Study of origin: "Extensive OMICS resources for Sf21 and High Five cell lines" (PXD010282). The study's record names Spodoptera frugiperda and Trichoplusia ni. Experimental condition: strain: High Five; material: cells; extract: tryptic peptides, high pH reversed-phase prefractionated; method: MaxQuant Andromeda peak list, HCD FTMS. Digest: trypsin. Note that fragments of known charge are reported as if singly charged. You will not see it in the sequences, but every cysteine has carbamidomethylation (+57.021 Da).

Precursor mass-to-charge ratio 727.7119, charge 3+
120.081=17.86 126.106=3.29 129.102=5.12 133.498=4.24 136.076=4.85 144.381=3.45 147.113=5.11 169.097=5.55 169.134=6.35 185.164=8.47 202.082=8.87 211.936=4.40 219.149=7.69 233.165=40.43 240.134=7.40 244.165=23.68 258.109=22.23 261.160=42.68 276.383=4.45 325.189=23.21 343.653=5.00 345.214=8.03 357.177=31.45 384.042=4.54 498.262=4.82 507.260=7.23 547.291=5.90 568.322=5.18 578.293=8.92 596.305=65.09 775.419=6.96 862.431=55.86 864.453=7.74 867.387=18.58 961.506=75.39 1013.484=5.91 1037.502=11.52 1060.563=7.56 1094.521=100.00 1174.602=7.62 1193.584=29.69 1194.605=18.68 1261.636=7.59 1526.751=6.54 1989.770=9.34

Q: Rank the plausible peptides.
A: QEVPAAPVQSNVVSDIMATPK
Match probability: 99%

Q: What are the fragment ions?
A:
y1-H2O 129.102
y1 147.113
int PA 169.097
int SN 202.082
int PAA 240.134
y2 244.165
b2 258.109
int PVQ 325.189
y3 345.214
b3 357.177
b5-H2O 507.260
y5 547.291
b6-H2O 578.293
b6 596.305
y8 862.431
y17++ 864.453
y9 961.506
y10 1060.563
y11 1174.602
y12 1261.636

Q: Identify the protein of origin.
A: Ecotropic viral integration site 5 ortholog isoform X1 (LOC113495583, A0A7E5VPF0, Trichoplusia ni), residues 600 to 620.